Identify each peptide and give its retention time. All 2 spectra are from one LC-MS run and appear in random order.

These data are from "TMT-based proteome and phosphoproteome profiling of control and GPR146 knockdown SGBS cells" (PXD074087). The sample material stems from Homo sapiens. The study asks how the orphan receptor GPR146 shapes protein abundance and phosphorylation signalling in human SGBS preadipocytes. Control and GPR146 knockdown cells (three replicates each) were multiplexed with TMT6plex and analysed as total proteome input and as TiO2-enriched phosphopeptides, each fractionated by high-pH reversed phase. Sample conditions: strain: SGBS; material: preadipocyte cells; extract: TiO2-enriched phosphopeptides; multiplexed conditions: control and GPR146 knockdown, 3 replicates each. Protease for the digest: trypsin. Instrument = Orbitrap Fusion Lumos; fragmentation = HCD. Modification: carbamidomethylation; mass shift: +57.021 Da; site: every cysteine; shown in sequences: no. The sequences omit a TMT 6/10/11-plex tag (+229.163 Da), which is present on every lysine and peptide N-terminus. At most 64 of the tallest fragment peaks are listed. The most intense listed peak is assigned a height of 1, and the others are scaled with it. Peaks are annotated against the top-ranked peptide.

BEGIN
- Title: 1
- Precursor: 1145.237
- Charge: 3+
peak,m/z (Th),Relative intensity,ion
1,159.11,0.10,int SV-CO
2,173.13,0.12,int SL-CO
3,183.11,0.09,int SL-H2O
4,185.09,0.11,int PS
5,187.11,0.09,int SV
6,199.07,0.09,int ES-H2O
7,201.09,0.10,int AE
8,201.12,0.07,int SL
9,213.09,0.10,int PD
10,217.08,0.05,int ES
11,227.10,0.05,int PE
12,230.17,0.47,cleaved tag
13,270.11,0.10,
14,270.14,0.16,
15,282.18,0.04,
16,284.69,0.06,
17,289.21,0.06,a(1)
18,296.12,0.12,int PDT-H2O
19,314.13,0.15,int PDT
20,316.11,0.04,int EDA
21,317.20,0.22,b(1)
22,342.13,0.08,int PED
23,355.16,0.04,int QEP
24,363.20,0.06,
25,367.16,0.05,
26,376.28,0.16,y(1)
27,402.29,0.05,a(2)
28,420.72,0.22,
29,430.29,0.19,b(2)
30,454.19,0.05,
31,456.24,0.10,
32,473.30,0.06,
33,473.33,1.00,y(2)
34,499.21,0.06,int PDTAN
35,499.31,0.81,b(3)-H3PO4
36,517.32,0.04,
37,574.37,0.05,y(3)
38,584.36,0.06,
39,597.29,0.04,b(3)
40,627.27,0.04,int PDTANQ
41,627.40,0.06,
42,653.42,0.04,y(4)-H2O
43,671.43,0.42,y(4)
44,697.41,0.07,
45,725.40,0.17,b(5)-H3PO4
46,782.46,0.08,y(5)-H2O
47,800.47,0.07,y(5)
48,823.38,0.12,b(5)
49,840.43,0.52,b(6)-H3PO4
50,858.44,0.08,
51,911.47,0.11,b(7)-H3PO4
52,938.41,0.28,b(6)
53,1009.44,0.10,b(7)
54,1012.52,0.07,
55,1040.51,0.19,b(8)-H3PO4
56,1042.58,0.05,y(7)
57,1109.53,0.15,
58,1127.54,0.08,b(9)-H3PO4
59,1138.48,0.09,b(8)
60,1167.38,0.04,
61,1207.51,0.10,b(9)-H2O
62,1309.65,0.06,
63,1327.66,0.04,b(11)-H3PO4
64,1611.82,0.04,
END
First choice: SLS(ph)PEDAESLSVLSVPSPDTANQEPTPK (99%)
RT: 55.4 min

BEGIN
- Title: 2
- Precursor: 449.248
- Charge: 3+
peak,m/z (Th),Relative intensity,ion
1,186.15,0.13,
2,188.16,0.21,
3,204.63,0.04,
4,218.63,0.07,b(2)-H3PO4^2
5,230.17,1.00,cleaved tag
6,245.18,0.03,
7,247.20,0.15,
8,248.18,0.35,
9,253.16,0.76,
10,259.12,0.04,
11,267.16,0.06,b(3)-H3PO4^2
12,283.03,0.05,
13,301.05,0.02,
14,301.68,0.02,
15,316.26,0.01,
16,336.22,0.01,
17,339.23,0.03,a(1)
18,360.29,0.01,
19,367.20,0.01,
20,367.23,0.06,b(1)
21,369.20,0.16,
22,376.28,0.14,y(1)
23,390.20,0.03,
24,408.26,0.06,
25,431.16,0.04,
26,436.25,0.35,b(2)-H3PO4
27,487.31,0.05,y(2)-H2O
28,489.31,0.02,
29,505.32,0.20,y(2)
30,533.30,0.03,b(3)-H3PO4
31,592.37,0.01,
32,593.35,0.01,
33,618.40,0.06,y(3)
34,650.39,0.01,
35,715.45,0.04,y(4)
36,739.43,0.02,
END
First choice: HS(ph)PPIEK (99%)
RT: 23.5 min